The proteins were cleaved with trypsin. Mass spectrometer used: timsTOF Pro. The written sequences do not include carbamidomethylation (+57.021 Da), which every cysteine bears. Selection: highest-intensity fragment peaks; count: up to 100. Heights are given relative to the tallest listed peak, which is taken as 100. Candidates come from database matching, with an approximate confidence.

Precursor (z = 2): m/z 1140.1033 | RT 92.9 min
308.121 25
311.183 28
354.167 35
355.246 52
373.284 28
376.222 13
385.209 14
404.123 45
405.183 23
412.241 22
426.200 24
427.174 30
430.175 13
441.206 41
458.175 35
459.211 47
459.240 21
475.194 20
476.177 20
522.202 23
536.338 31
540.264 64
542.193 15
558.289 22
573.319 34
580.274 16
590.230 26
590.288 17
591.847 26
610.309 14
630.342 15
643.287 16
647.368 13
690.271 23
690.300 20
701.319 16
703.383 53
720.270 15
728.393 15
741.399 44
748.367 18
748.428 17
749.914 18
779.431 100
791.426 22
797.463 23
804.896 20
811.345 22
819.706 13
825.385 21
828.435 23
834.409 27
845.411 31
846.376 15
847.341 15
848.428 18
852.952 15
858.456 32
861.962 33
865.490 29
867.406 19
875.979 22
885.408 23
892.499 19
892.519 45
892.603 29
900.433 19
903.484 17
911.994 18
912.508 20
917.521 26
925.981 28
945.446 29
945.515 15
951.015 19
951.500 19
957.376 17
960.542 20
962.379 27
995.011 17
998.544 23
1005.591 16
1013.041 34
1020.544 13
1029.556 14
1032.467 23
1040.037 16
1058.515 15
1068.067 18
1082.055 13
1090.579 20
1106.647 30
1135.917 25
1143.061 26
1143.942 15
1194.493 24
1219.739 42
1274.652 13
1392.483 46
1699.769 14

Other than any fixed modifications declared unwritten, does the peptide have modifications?
Modifications to report: none.

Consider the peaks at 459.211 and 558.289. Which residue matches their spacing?
The step is 99.078; valine (V) has residue mass 99.068 and matches it.

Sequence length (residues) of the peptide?
19 residues in total.

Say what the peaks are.
373.284: y3; 536.338: y4; 779.431: y6; 892.519: y7; 1005.591: y8; 1106.647: y9; 1219.739: y10; 459.211: b4; 558.289: b5; 846.376: b7; 647.368: y5-NH3; 852.952: y14-NH3^2; 945.515: y16-H2O^2; 354.167: b3-H2O; 441.206: b4-H2O; 540.264: b5-H2O; 404.123: internal CQD

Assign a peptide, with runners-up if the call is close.
ELESVCQDVLTLLDQYLIK (confidence 0.98)